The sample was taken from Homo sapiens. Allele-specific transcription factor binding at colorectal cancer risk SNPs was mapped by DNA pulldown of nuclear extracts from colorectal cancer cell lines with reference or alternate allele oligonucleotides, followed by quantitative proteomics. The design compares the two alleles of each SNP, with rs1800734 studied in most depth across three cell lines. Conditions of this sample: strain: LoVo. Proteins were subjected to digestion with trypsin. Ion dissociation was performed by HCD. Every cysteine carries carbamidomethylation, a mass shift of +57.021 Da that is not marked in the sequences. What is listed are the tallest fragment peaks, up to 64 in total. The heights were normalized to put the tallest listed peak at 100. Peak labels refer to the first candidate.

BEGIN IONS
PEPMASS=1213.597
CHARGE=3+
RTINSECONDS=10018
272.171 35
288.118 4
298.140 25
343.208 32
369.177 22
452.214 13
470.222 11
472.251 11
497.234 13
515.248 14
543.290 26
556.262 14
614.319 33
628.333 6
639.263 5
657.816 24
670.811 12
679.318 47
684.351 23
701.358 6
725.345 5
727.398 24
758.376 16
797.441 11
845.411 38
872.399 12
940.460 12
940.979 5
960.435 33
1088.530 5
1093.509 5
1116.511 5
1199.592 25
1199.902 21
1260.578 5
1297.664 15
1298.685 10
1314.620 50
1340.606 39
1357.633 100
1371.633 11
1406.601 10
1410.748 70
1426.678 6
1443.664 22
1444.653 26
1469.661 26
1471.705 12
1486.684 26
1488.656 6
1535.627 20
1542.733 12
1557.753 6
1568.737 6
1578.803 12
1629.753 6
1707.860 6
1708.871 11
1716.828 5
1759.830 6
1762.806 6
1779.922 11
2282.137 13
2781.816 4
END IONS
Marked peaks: 272.171 [y2], 288.118 [int SEA], 298.140 [int PAE], 343.208 [y3], 369.177 [int PAEA], 470.222 [int PAEAT], 472.251 [y4], 497.234 [b6-H2O], 515.248 [b6], 543.290 [y5], 556.262 [int PSEEL], 614.319 [b7], 670.811 [y13-NH3++], 679.318 [y13++], 701.358 [y7], 727.398 [b8], 758.376 [y8], 845.411 [y9], 960.435 [y10], 1260.578 [y12], 1297.664 [b13], 1340.606 [y13-NH3], 1357.633 [y13], 1410.748 [b14], 1469.661 [y14-NH3], 1486.684 [y14], 1568.737 [y15-NH3], 1707.860 [b17], 1708.871 [b17 isotope], 1759.830 [y17], 2282.137 [b23]
Suggested sequence: GVSEAAVLKPSEELPAEATSSVEPEK(+43.01)DSGSAAEAPR
Confidence: 99%
Mods: carbamylation on K26
Theoretical neutral mass: 3637.7595 Da
Bonds covered: 18 of 35